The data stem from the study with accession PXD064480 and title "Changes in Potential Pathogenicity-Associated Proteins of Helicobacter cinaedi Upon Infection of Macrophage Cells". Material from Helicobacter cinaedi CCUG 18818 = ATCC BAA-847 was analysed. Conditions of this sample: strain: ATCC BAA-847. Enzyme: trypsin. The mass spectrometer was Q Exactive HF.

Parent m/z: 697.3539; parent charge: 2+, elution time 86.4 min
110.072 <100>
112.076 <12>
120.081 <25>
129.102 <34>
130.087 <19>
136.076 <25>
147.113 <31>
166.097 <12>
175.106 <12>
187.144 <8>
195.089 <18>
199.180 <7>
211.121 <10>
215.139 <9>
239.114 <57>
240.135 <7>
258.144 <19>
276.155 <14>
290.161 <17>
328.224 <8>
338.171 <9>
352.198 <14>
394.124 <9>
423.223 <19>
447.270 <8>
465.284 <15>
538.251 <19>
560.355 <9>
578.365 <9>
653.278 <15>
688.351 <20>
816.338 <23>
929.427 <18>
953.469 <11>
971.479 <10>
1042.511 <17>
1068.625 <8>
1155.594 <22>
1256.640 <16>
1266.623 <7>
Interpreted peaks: y1 +K = 147.113, y2 +E = 276.155, y3 +F = 423.223, y4 +N(deam) = 538.251, y5 +D = 653.278, y6 +Y = 816.338, y7 +I = 929.427, y8 +L = 1042.511, y9 +L = 1155.594, y10 +T = 1256.640, b2 +HT = 239.114, b3 +L = 352.198, b4 +L = 465.284, b5 +I = 578.365, b8 +YDN(deam) = 971.479, y1-H2O = 129.102, y1-NH3 = 130.087, y2-H2O = 258.144, b4-H2O = 447.270, b5-H2O = 560.355, b8-H2O = 953.469, a2 = 211.121, p-H2O 2+ = 688.351, internal TL-CO = 187.144, internal TL = 215.139, internal TLL = 328.224, internal YDN(deam) = 394.124, imm(H) = 110.072, imm(F) = 120.081, imm(Y) = 136.076
Leading candidate: HTLLIYDN(deam)FEK, very high, 99%
Precursor error: +0.5 ppm
Bonds covered: 10 of 10
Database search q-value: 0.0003
Observed mass: 1392.693 Da
Residues whose order the peaks leave open: none